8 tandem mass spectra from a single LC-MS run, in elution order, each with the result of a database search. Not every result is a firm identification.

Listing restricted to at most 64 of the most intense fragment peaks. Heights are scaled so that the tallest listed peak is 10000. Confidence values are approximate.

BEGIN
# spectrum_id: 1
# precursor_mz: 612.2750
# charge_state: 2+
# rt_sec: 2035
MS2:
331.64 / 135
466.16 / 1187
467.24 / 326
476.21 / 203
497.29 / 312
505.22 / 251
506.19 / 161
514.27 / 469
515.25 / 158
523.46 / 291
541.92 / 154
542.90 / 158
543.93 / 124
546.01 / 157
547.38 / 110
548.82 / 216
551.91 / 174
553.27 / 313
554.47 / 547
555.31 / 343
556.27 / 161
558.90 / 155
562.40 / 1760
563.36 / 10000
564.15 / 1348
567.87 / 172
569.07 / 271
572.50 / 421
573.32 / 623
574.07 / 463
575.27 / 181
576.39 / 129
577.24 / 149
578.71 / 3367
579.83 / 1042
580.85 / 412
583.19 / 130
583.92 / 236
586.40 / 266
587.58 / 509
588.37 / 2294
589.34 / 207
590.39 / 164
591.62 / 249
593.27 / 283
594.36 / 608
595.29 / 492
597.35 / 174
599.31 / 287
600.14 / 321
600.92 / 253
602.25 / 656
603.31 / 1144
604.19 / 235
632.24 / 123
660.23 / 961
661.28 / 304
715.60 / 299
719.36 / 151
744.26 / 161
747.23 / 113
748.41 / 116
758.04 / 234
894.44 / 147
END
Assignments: 505.22 b5-H2O, 562.40 b6-H2O, 563.36 parent-H3PO4²⁺
Best match: INSAHGS(ph)DKSK, 0.40 or INS(ph)AHGSDKSK, 0.35 or INSAHGSDKS(ph)K, 0.10
Protein's organism: Mus musculus

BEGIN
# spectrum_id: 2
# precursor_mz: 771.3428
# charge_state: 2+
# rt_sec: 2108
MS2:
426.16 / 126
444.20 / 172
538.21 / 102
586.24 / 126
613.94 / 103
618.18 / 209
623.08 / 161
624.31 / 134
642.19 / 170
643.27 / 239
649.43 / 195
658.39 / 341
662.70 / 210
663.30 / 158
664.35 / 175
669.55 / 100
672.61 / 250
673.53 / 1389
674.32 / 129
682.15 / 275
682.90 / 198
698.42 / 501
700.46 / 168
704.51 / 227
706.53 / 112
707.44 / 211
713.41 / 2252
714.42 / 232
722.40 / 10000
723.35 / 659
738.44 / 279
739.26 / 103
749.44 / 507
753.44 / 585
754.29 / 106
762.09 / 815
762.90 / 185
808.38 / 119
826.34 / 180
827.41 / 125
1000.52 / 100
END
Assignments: 707.44 y12²⁺, 658.39 y12-H3PO4²⁺, 618.18 b5-H3PO4, 722.40 parent-H3PO4²⁺, 762.09 parent-H2O²⁺
Best match: KRS(ph)PS(ph)PSPTPEAK, 0.30 or KRS(ph)PSPS(ph)PTPEAK, 0.25 or KRSPS(ph)PS(ph)PTPEAK, 0.20 or KRS(ph)PSPSPT(ph)PEAK, 0.10
Protein's organism: Mus musculus

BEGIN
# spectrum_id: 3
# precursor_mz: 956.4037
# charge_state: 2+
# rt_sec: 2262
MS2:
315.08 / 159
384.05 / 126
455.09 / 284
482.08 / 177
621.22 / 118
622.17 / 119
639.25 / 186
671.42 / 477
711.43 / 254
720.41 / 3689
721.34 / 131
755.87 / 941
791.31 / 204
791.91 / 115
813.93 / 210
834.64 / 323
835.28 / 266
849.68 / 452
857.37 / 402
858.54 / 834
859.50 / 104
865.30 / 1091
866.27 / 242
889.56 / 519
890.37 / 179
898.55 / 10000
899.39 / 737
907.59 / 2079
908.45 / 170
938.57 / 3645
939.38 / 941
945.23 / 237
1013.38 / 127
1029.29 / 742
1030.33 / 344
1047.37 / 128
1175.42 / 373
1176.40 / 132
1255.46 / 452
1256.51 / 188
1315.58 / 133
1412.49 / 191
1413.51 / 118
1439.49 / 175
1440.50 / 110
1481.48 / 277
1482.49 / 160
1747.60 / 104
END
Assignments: 865.30 y8, 1175.42 y11 +PGR, 720.41 y13²⁺ +PS(ph), 755.87 y14²⁺ +A, 791.31 y15²⁺ +A, 835.28 y16²⁺ +S, 1047.37 b10, 711.43 y13-H2O²⁺, 639.25 b7-H3PO4, 1029.29 b10-H2O, 1255.46 b12-NH3, 907.59 parent-H3PO4²⁺, 866.27 y8 iso1, 1176.40 y11 iso1, 1256.51 b12-NH3 iso1
Best match: ENSAAPS(ph)PGRPQSAS(ph)PAK, 0.95
Molecular formula: C72H120N24O33P2
Calculated mass: 1910.7925 Da
Mass error: +0.2 ppm
Protein's organism: Mus musculus

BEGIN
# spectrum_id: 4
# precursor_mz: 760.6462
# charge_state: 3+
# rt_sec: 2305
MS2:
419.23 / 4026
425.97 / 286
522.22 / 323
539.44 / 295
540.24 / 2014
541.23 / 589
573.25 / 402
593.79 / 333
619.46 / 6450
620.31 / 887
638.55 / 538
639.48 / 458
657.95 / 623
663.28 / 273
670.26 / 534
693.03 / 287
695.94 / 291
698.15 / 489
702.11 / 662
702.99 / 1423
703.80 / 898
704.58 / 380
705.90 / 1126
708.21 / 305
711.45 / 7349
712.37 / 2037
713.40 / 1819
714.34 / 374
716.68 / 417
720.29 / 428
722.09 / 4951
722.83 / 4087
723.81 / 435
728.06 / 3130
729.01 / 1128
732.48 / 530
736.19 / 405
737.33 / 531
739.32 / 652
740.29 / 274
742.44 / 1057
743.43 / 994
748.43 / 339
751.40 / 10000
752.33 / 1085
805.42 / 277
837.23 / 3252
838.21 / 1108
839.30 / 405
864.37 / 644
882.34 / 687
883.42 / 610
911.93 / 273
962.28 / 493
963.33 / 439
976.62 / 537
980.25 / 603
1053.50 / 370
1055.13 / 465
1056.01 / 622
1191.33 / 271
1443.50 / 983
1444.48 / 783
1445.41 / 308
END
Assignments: 573.25 y5, 837.23 y7 +PS(ph), 419.23 y7²⁺, 911.93 y15²⁺, 976.62 y16²⁺ +E, 593.79 b11²⁺, 657.95 b12²⁺ +Q, 1443.50 b13 +E, 1053.50 b19²⁺, 805.42 b15-H3PO4²⁺, 728.06 parent-H3PO4³⁺, 838.21 y7 iso1, 1444.48 b13 iso1
Best match: VASAESC(cam)HSEQQEPS(ph)PTAER, 0.98
Molecular formula: C87H139N28O40PS
Calculated mass: 2278.9162 Da
Mass error: +0.3 ppm
Protein's organism: Mus musculus

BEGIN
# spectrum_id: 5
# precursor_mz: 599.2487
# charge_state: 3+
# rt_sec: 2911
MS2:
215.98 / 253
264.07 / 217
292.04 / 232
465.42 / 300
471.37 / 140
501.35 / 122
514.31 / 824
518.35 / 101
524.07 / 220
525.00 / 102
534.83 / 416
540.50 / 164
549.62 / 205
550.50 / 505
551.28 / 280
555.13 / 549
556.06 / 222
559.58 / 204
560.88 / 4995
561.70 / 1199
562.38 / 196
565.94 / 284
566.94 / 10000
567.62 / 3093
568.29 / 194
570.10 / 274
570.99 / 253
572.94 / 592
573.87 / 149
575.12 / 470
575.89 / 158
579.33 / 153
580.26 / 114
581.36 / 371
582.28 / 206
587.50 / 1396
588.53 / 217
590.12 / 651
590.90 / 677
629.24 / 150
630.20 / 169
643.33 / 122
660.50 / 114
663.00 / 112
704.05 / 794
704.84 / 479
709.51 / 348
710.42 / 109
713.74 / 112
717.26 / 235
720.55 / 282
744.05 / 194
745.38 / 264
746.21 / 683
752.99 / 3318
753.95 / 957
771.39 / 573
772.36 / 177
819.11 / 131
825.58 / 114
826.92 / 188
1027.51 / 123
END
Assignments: 572.94 y8²⁺, 709.51 y10²⁺ +C(cam)L, 752.99 y11²⁺ +S, 292.04 b2 +C(cam)M, 534.83 b8²⁺, 704.05 y11-H3PO4²⁺, 264.07 a2, 566.94 parent-H3PO4³⁺
Best match: C(cam)MSC(cam)LPYRES(ph)REK, 0.99
Molecular formula: C69H115N22O26PS3
Calculated mass: 1794.7253 Da
Mass error: -0.6 ppm
Protein's organism: Mus musculus

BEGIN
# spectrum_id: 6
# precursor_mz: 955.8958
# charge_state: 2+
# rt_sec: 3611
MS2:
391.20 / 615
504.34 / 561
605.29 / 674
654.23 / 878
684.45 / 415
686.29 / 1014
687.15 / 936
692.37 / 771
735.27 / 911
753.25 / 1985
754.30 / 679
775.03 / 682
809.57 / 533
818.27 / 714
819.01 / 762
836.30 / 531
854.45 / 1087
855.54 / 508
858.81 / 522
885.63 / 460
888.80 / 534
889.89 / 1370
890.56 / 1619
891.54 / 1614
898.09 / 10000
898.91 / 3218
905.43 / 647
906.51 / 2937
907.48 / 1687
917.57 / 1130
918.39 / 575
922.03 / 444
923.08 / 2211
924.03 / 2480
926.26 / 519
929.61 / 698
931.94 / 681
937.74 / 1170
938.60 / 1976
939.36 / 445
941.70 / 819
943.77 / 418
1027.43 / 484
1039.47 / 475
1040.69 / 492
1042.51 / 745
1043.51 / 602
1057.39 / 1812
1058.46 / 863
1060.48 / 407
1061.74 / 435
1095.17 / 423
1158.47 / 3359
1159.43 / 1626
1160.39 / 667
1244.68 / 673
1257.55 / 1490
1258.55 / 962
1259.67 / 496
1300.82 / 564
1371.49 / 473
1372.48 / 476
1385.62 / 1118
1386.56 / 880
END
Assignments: 391.20 y3 +ESR, 504.34 y4 +L, 605.29 y5 +T, 692.37 y6 +S, 890.56 y8 +PT, 1057.39 y9 +S(ph), 1158.47 y10 +T, 1257.55 y11 +V, 1385.62 y13 +GA, 775.03 y14²⁺ +Y, 898.09 y16²⁺ +C(cam)S, 654.23 b6, 753.25 b7 +V, 854.45 b8 +T, 1039.47 y9-H2O, 1060.48 y10-H3PO4, 735.27 b7-H2O, 836.30 b8-H2O, 754.30 b7 iso1, 855.54 b8 iso1, 1058.46 y9 iso1, 1159.43 y10 iso1, 1258.55 y11 iso1, 1386.56 y13 iso1
Best match: DC(cam)SYGAVTS(ph)PTSTLESR, 0.95
Molecular formula: C74H120N21O34PS
Calculated mass: 1909.7765 Da
Mass error: +0.3 ppm
Protein's organism: Mus musculus

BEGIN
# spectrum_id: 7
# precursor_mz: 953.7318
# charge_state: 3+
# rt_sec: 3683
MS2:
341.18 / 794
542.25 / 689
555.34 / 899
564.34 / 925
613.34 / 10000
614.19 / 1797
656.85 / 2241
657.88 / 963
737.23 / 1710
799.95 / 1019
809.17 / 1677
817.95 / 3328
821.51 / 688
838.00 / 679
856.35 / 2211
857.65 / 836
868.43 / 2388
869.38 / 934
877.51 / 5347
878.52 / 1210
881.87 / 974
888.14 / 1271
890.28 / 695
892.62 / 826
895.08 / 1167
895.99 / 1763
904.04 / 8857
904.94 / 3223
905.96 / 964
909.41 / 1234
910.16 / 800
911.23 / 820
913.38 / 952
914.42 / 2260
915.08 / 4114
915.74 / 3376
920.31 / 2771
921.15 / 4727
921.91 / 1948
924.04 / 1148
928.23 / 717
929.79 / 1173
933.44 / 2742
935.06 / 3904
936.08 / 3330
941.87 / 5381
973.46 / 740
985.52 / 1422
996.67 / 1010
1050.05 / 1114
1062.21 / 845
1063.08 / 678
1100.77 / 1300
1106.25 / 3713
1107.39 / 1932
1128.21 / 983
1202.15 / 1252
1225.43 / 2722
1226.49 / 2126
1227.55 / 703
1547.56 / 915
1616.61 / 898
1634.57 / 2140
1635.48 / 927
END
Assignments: 341.18 y3 +PPK, 737.23 y7, 868.43 y8 +M, 1128.21 y10 +PY, 1225.43 y11 +P, 613.34 y11²⁺, 656.85 y12²⁺ +S, 877.51 y16²⁺, 935.06 y17²⁺ +D, 985.52 y18²⁺ +T, 1050.05 y19²⁺ +E, 1100.77 y20²⁺ +T, 890.28 b9, 1106.25 b11 +TD, 1547.56 b15, 1634.57 b16 +S, 817.95 b16²⁺, 915.08 b18²⁺ +PP, 996.67 b19²⁺ +Y, 1062.21 b20²⁺ +M, 933.44 y9-H3PO4, 564.34 y11-H3PO4²⁺, 973.46 b10-H2O, 1616.61 b16-H2O, 921.15 parent-H3PO4³⁺, 869.38 y8 iso1, 1107.39 b11 iso1, 1226.49 y11 iso1, 1635.48 b16 iso1
Best match: GGSLGC(cam)QTETDPDTQSPPYMGATS(ph)PPK, 0.80 or GGSLGC(cam)QTETDPDTQSPPYMGAT(ph)SPPK, 0.10
Protein's organism: Mus musculus

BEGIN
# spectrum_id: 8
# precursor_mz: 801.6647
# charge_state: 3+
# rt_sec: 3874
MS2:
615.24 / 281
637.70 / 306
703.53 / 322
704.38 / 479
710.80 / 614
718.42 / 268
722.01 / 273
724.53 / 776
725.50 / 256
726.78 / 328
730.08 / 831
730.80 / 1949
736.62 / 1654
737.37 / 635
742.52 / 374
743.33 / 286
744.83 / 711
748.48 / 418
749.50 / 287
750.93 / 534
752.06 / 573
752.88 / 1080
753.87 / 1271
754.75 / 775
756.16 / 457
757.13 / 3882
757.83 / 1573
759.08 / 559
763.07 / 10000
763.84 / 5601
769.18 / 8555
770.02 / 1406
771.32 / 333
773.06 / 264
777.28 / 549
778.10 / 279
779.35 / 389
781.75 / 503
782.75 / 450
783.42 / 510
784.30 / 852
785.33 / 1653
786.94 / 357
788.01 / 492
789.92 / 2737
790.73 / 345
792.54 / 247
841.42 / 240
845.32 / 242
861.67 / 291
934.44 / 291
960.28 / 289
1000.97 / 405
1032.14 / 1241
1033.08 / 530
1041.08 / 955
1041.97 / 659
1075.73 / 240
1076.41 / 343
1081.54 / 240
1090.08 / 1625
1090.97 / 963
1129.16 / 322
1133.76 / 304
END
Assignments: 615.24 y5, 730.08 y6 +D, 1090.08 y20²⁺, 779.35 b8, 753.87 b15²⁺, 769.18 parent-H3PO4³⁺
Best match: HSPGEITGPGGHFMTS(ph)DSS(ph)LTK, 0.15 or HSPGEITGPGGHFMTS(ph)DS(ph)SLTK, 0.15 or HSPGEITGPGGHFMTS(ph)DSSLT(ph)K, 0.10 or HSPGEITGPGGHFMT(ph)SDSS(ph)LTK, 0.10

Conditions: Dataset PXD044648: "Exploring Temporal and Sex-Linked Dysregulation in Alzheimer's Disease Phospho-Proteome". Sample organism: Mus musculus. Cleaved with trypsin. Spectra were recorded on LTQ Orbitrap Elite using CID fragmentation. Fragment masses are of low resolution, good to about 0.5 m/z.